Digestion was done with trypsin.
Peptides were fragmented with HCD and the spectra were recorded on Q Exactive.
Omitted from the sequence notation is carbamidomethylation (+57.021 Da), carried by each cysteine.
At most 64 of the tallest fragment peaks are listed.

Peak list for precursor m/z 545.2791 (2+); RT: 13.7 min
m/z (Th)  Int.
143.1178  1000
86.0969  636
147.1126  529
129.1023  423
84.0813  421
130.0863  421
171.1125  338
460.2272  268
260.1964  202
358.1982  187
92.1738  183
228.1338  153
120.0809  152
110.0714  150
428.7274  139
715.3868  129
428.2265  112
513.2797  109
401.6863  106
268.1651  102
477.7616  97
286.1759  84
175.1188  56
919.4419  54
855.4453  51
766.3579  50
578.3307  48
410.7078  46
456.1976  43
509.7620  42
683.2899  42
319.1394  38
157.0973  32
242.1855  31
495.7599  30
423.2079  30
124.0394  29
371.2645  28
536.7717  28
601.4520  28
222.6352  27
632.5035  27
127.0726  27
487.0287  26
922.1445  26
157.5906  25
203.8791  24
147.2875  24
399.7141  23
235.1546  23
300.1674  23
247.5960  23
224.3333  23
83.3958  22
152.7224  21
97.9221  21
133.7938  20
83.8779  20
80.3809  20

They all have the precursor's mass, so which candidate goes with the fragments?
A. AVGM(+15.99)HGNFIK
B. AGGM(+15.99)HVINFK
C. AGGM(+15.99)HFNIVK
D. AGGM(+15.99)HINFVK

A

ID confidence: 99%
Annotation: 84.0813: imm(K-NH3), 86.0969: imm(L/I), 110.0714: imm(H), 120.0809: imm(F), 129.1023: y1-H2O, 130.0863: y1-NH3, 143.1178: a2, 147.1126: y1, 157.0973: internal VG, 171.1125: b2, 228.1338: b3, 242.1855: y2-H2O, 260.1964: y2, 319.1394: internal GNF, 358.1982: y6++, 423.2079: y7-NH3++, 428.2265: y8-CH4SO++, 456.1976: internal HGNF, 460.2272: y8++, 477.7616: y9-CH4SO++, 509.7620: y9++, 513.2797: parent-CH4SO++, 536.7717: parent-NH3++, 578.3307: y5, 683.2899: b7, 715.3868: y6, 766.3579: b8-CH4SO, 855.4453: y8-CH4SO, 919.4419: y8